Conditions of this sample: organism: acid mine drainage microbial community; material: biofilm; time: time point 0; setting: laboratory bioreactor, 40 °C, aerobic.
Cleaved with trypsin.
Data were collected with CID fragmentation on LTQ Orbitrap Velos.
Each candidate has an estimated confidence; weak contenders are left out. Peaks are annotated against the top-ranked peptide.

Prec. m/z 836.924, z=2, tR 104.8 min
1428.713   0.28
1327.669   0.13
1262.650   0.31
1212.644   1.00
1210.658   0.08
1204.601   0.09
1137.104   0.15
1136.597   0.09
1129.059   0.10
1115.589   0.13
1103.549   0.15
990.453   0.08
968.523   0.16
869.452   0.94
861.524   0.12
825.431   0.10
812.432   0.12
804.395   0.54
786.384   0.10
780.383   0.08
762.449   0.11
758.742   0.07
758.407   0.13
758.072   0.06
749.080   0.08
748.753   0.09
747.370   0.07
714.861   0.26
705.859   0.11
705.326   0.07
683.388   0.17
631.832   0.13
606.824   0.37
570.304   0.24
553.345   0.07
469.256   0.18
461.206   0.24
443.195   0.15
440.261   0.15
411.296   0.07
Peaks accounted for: 469.256 is y3, 570.304 is y4, 683.388 is y5, 812.432 is y6, 869.452 is y7, 968.523 is y8, 1115.589 is y9, 1212.644 is y10, 606.824 is y10++, 1327.669 is y11, 1428.713 is y12, 714.861 is y12++, 780.383 is y13++, 461.206 is b4, 705.326 is b6, 804.395 is b7, 990.453 is b9, 1103.549 is b10, 1204.601 is b11, 705.859 is y12-H2O++, 443.195 is b4-H2O, 786.384 is b7-H2O
Interpretation: IMTDPFVGQ[Deamidated]LTFFR
Conf.: confident
Calculated mass: 1671.8331 Da | Share of listed intensity explained: 74% | Cleavages seen: 11 of 13 | Stretches of unproven order: F12-R14